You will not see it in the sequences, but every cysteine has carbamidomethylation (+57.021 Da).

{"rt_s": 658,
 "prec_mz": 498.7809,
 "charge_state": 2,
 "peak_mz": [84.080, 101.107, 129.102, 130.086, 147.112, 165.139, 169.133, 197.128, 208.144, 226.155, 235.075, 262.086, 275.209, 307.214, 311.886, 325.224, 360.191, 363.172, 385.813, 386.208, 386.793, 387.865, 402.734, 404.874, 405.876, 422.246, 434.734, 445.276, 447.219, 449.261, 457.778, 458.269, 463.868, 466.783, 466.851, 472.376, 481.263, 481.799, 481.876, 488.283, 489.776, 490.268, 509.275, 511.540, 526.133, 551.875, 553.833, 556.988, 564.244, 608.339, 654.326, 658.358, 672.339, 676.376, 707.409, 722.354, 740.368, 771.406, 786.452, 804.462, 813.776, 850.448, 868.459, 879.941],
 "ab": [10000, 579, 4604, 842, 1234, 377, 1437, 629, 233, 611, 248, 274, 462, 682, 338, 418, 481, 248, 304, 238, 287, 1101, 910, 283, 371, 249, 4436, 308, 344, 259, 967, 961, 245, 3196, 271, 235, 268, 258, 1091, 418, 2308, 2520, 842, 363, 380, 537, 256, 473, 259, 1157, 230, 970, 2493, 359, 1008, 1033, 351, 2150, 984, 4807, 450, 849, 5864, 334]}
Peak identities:
147.11: y1 +K
275.21: y2 +K
422.25: y3 +M[+15.9949]
509.28: y4 +S
672.34: y5 +Y
771.41: y6 +V
386.21: y6^2
868.46: y7 +P
434.73: y7^2
226.16: b2 +KP
325.22: b3 +V
488.28: b4 +Y
722.35: b6 +SM[+15.9949]
850.45: b7 +K
129.10: y1-H2O
130.09: y1-NH3
445.28: y4-CH4SO
608.34: y5-CH4SO
654.33: y5-H2O
707.41: y6-CH4SO
804.46: y7-CH4SO
402.73: y7-CH4SO^2
208.14: b2-H2O
307.21: b3-H2O
658.36: b6-CH4SO
786.45: b7-CH4SO
101.11: a1
466.78: prec-CH4SO^2
489.78: prec-H2O^2
490.27: prec-NH3^2
169.13: internal-PV-CO
197.13: internal-PV
235.08: internal-SM[+15.9949]
360.19: internal-PVY
363.17: internal-SM[+15.9949]K
84.08: K-NH3 immonium
What it could be:
- KPVYSM[+15.9949]KK, firm, 99%
PTMs: oxidation on M6
Formula: C45H77N11O12S
Calculated mass: 995.5474 Da
Mass error: -0.1 ppm
From protein: NAD(P)H-quinone oxidoreductase subunit O, chloroplastic (KIW84_052006, A0A9D4WNY5)
Protein's organism: Pisum sativum
Observed mass: 995.547 Da

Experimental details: Derived from Lathyrus oleraceus. Sample conditions: material: chloroplast membrane fraction; extract: sucrose gradient membrane fraction, in-gel tryptic digest. Proteolysis: trypsin. Note that the instrument was Orbitrap Eclipse.